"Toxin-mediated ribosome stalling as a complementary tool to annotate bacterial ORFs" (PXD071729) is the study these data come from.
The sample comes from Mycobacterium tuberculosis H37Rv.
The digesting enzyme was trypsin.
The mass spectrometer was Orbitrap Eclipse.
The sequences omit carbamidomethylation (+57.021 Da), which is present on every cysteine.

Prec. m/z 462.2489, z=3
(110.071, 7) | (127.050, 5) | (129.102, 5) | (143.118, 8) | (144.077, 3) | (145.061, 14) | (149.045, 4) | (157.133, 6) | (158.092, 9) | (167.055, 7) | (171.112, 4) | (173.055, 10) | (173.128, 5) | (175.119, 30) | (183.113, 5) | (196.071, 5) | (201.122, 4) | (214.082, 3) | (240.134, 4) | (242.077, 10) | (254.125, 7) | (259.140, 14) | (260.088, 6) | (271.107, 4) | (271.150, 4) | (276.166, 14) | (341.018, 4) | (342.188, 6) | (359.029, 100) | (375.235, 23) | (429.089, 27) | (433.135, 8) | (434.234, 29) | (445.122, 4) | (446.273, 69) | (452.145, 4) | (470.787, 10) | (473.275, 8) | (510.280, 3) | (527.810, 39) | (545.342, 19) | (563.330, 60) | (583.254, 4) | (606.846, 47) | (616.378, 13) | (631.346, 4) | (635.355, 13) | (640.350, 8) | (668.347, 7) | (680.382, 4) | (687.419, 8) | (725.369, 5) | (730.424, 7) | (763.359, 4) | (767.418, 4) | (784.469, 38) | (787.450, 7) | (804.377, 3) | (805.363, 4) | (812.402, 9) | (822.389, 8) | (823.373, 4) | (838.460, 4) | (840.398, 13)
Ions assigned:
| m/z | ion |
|---|---|
| 143.118 | internal AV-CO |
| 145.061 | a2 |
| 158.092 | y1-NH3 |
| 171.112 | internal AV |
| 173.055 | b2 |
| 173.128 | internal VT-CO |
| 175.119 | y1 |
| 183.113 | internal VT-H2O |
| 201.122 | internal VT |
| 240.134 | internal PAA |
| 242.077 | b3-H2O |
| 259.140 | y2-NH3 |
| 260.088 | b3 |
| 271.150 | internal NR |
| 276.166 | y2 |
| 342.188 | internal ANR |
| 375.235 | y3 |
| 446.273 | y4 |
| 470.787 | y9++ |
| 527.810 | y10++ |
| 545.342 | y5 |
| 563.330 | y11++ |
| 583.254 | b6-H2O |
| 606.846 | y12++ |
| 616.378 | y6 |
| 635.355 | y13++ |
| 687.419 | y7 |
| 784.469 | y8 |
| 812.402 | a9 |
| 822.389 | b9-H2O |
| 823.373 | b9-NH3 |
| 840.398 | b9 |
Possible sequences:
* DGSANRPAAVAVTR	0.99
Mods: none | Protein: Copper transporter MctB (mctB, P9WJ83) | Position in protein: 248-261 | Species: Mycobacterium tuberculosis | Measured neutral mass: 1383.725 Da | Stretches of unproven order: none